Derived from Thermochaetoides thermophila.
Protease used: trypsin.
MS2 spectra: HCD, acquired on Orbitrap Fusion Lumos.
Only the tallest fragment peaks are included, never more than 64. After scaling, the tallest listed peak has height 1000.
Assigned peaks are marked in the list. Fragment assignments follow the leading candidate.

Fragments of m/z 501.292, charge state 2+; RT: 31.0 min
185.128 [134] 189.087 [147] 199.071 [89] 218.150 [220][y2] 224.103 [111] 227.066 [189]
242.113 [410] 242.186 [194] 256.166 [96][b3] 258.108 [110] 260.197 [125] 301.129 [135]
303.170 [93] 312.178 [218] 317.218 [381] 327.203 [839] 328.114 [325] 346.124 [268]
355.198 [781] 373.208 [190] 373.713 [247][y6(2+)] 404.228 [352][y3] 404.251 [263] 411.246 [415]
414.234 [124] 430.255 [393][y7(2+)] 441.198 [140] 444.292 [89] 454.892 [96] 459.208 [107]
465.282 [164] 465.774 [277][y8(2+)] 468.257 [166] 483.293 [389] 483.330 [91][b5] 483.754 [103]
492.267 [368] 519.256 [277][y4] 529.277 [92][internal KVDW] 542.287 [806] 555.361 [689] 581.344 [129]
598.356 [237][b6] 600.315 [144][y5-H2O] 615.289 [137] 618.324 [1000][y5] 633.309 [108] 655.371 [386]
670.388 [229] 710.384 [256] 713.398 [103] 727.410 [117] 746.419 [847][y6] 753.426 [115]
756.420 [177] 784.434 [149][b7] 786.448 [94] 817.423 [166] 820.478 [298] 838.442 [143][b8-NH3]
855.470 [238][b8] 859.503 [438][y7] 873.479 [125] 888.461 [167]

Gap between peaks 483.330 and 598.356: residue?
Observed 115.026, residue mass 115.027, matched to aspartate (D).

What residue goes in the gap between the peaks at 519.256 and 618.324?
Subtraction gives 99.068, which matches the residue mass of valine (V) (99.068).

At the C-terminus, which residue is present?
Lysine (K)

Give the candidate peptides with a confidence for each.
- AALKVDWAK | 99%

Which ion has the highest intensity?
m/z 618.324: y5, the last 5 residues (VDWAK), charge 1+.

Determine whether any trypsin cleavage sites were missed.
The missed-cleavage count is 1, with no cut after K4.

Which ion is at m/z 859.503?
That's y7 at m/z 859.503, in other words the last 7 residues (LKVDWAK), charge 1+.